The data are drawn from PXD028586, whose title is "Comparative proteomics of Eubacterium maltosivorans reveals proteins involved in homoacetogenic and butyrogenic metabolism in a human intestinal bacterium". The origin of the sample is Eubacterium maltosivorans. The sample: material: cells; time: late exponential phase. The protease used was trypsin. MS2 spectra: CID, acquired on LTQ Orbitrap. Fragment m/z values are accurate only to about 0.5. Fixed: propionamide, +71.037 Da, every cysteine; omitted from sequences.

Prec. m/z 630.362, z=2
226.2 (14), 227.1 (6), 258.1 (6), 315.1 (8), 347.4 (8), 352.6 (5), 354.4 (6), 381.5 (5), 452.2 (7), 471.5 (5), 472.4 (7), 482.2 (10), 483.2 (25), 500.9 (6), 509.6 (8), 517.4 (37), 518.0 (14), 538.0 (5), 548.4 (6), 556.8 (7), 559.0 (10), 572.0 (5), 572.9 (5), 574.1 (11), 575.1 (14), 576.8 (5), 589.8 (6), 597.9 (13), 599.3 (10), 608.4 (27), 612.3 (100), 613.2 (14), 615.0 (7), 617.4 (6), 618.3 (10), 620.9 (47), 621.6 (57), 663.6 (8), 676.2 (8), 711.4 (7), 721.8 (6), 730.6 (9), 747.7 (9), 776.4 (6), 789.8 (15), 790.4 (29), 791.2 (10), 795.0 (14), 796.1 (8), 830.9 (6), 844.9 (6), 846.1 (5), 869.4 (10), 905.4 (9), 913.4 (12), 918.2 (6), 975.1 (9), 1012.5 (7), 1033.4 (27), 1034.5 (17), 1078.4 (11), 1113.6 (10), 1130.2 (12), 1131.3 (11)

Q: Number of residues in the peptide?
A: 11 residues in total.

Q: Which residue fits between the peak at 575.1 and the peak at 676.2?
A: The peaks are 101.1 apart, matching threonine (T) with residue mass 101.0.

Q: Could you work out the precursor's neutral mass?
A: M = (m/z − 1.00728) × 2 = 1258.709 Da.

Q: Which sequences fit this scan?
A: IIDKNTVEVTK
P(correct): 0.99
Runners-up: none close

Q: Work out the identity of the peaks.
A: y_3 (347.4), y_5 (575.1), y_6 (676.2), y_7 (790.4), y_9 (1033.4), y_9^2 (517.4), y_10^2 (574.1), b_8 (913.4), b_9 (1012.5), b_10 (1113.6), b_4-H2O (452.2), precursor-H2O^2 (621.6), y_9+i (1034.5)